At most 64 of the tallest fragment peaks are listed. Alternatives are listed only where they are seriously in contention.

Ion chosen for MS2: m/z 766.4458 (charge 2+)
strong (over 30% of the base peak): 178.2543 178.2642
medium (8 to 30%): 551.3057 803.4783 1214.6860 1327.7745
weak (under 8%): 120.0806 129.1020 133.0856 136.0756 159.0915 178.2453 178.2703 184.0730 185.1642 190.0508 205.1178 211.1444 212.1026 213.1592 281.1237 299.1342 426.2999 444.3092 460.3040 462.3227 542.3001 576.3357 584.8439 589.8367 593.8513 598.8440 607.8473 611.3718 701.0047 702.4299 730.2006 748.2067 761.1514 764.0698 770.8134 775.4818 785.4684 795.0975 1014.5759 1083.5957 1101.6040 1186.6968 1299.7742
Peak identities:
  205.1178 y2 +VS
  702.4299 b6
  803.4783 b7 +T
  1014.5759 b9 +PN
  1101.6040 b10 +S
  551.3057 b10++
  1214.6860 b11 +L
  607.8473 b11++
  1327.7745 b12 +L
  785.4684 b7-H2O
  1083.5957 b10-H2O
  542.3001 b10-H2O++
  598.8440 b11-H2O++
  775.4818 a7
  1186.6968 a11
  1299.7742 a12
  281.1237 int. PNS-H2O
  299.1342 int. PNS
  120.0806 imm. F
First choice: LRFLATTPNSLLVS
Confidence: probable, 90%
Mods: none; Elemental formula: C70H118N18O20; Intensity explained: 31%; Backbone bonds with an ion: 6 of 13; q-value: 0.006; Taxon: Homo sapiens; Precursor neutral mass: 1530.877 Da; Order not shown by the fragments: L1-T6, P8-N9, V13-S14

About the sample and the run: Taxonomy: Homo sapiens. Recorded for this sample: material: brain tumor tissue; clinical group: medulloblastoma; extract: HLA class II immunoprecipitation (Tü39 and L243). Keep in mind that nobody digested this sample with a protease before measuring it. Run on Orbitrap Fusion Lumos, fragmented with HCD.